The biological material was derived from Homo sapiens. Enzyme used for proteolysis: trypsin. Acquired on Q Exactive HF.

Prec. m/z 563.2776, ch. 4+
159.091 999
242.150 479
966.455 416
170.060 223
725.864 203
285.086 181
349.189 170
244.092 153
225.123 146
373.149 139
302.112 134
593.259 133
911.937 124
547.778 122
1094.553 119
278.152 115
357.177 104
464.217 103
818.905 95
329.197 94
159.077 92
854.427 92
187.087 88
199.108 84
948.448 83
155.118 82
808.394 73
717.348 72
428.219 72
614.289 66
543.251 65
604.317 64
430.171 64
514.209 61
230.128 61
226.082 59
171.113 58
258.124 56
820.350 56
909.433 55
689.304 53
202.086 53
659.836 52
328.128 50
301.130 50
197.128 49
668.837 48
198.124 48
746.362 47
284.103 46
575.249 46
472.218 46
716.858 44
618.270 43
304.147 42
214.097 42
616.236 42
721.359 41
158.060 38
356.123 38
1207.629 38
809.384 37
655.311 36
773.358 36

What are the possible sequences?
- AK(ac)WDAWNELKGTSKEDAMK | 99%

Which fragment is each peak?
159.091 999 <imm W>
242.150 479 <b2>
966.455 416 <y9>
170.060 223 <unassigned>
725.864 203 <y13²⁺>
285.086 181 <unassigned>
349.189 170 <y3>
244.092 153 <internal NE>
225.123 146 <b2-NH3>
373.149 139 <internal WDA>
302.112 134 <internal WD>
593.259 133 <y5>
911.937 124 <y16²⁺>
547.778 122 <y10²⁺>
1094.553 119 <y10>
278.152 115 <y2>
357.177 104 <internal NEL>
464.217 103 <y4>
818.905 95 <y14²⁺>
329.197 94 <unassigned>
159.077 92 <internal GT>
854.427 92 <y15²⁺>
187.087 88 <unassigned>
199.108 84 <unassigned>
948.448 83 <y9-H2O>
155.118 82 <unassigned>
808.394 73 <y7>
717.348 72 <y13-NH3²⁺>
428.219 72 <unassigned>
614.289 66 <b5>
543.251 65 <b4>
604.317 64 <y11²⁺>
430.171 64 <internal WNE>
514.209 61 <unassigned>
230.128 61 <internal AW-CO>
226.082 59 <internal NE-H2O>
171.113 58 <unassigned>
258.124 56 <internal AW>
820.350 56 <unassigned>
909.433 55 <y8>
689.304 53 <unassigned>
202.086 53 <unassigned>
659.836 52 <y12-H2O²⁺>
328.128 50 <unassigned>
301.130 50 <internal WN>
197.128 49 <unassigned>
668.837 48 <y12²⁺>
198.124 48 <unassigned>
746.362 47 <unassigned>
284.103 46 <unassigned>
575.249 46 <y5-H2O>
472.218 46 <internal K(ac)WD>
716.858 44 <y13-H2O²⁺>
618.270 43 <unassigned>
304.147 42 <unassigned>
214.097 42 <unassigned>
616.236 42 <unassigned>
721.359 41 <y6>
158.060 38 <unassigned>
356.123 38 <unassigned>
1207.629 38 <y11>
809.384 37 <unassigned>
655.311 36 <unassigned>
773.358 36 <unassigned>